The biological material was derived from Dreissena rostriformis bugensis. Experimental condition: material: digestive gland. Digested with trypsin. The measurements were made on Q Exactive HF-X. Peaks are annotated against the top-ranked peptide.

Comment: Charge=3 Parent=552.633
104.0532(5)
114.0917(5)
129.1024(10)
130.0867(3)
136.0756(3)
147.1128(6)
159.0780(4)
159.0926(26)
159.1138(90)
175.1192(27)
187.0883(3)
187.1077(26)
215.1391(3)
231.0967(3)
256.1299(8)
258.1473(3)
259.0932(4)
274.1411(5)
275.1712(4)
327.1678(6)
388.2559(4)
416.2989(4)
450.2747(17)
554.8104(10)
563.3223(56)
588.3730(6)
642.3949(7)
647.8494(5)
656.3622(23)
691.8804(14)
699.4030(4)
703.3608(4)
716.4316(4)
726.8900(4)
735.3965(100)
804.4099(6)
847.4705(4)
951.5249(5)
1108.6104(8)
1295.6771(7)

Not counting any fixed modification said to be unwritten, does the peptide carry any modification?
Modifications to report: none.

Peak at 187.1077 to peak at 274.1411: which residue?
For a gap of 87.0334, the match is serine (S), with residue mass 87.0320.

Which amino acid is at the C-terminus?
Arginine (R)

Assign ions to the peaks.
{"y1+": 175.1192, "y3+": 416.2989, "y5+": 642.3949, "y7++": 450.2747, "y9++": 563.3223, "y10++": 656.3622, "y11++": 691.8804, "y12++": 735.3965, "b2+": 187.1077, "b3+": 274.1411, "y9-NH3+": 1108.6104, "y9-NH3++": 554.8104, "y10-NH3++": 647.8494, "y12-NH3++": 726.8900, "b3-H2O+": 256.1299, "b4-H2O+": 327.1678, "a2+": 159.1138, "SA internal": 159.0780, "ET internal": 231.0967, "VSA internal": 258.1473, "imm W": 159.0926}

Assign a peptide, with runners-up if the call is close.
SVSAWPETRPEIKR
Posterior probability: 99%
Probably mixed in: EEMQTVLQK, 2+, precursor 553.28. Ions: y1+ 147.1128, b2+ 259.0932, y2+ 275.1712, y3+ 388.2559, y5+ 588.3730, y6+ 716.4316, y7+ 847.4705